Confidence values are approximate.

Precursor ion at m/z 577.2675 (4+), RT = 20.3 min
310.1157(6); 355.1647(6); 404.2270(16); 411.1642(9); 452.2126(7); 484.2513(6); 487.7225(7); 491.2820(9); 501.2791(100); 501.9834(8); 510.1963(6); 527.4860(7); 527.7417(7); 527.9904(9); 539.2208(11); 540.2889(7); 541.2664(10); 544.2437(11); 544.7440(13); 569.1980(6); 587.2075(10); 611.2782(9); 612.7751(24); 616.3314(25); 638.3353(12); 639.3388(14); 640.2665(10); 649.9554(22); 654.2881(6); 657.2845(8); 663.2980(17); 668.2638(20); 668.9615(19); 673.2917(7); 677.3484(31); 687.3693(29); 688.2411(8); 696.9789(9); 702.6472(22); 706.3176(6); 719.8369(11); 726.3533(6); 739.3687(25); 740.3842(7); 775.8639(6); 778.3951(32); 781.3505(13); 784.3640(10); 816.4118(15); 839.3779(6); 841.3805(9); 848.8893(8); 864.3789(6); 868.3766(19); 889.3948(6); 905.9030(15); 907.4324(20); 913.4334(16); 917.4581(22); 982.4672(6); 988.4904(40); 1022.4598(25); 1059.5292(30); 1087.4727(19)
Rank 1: SLTGHDQELTHC(pam)C(pam)THPTQR [99%]
Formula: C93H148N32O33S2; Precursor error: +3.5 ppm; Share of listed intensity explained: 43%; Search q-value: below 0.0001; From protein: WD repeat-containing protein 37 (WDR37, Q9Y2I8); Location: 318-336; Neutral mass: 2305.041 Da; Residues whose order the peaks leave open: S1-L2, C13-T14, T17-R19
Ion assignments:
501.2791 y4
612.7751 y9 2+
702.6472 y17 3+
649.9554 y15 3+
668.9615 y16 3+
868.3766 b8
1087.4727 y8
663.2980 y10 2+
404.2270 y3
913.4334 y7
905.9030 y14 2+
544.7440 y8 2+ M+1
638.3353 y5
719.8369 y11 2+
544.2437 y8 2+
587.2075 internal THC(pam)C(pam)
784.3640 y12 2+
411.1642 internal TGHD
611.2782 b6
510.1963 internal HDQE
310.1157 internal GHD
484.2513 y4-NH3
654.2881 y10-H2O 2+
839.3779 y13-H2O 2+

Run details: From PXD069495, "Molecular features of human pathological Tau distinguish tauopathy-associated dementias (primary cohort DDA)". This one is from Homo sapiens. Conditions of this sample: material: cerebral cortex; clinical group: chronic traumatic encephalopathy; extract: sarkosyl-insoluble fraction. Digestion protease: trypsin. Acquisition was done on timsTOF Pro.